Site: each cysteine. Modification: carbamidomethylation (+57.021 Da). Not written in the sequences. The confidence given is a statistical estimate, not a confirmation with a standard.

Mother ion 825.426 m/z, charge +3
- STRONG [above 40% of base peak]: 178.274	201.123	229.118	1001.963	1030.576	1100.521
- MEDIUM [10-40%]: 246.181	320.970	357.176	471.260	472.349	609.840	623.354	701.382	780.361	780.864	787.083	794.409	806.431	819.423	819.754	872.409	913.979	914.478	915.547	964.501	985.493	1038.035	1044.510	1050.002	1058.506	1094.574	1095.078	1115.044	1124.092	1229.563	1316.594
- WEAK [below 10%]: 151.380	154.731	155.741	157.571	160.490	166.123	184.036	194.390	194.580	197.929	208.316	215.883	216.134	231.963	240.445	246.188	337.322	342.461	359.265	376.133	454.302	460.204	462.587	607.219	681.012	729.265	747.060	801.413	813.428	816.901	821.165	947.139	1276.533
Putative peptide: DLAERASELDESKDSIQDLIVK (0.99)
Chemical formula: C104H176N28O41
Calculated monoisotopic mass: 2473.2548 Da
Share of listed intensity explained: 51%
Bond coverage: 12 of 21
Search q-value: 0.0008
Protein: Structural maintenance of chromosomes protein 3 (SMC3, P47037)
Location: 1011-1032
Order not fixed by the main ion series: A3-E8, S15-D18, V21-K22
Peak labels:
y2 246.181
y3 359.265
y4 472.349
y8 915.547
y9 1030.576
y11++ 623.354
y21+++ 787.083
b2 229.118
b8 872.409
b9 985.493
b10 1100.521
b11 1229.563
b12 1316.594
b14++ 780.361
b18++ 1001.963
b19++ 1058.506
b20++ 1115.044
a2 201.123
precursor-H2O+++ 819.423
precursor-NH3+++ 819.754
internal SK 216.134
internal IQD 357.176
internal DESK 460.204
b14++ M+1 780.864

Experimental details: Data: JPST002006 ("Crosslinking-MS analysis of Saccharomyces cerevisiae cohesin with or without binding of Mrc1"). The sample was sourced from Saccharomyces cerevisiae. The sample: material: purified proteins (cohesin, Tof1-Csm3, Chl1); treatment: with Mrc1; extract: size exclusion chromatography crosslink enrichment; fraction: SEC fraction 7. Enzymatic digestion was performed using trypsin. Note that the instrument was Orbitrap Fusion Lumos.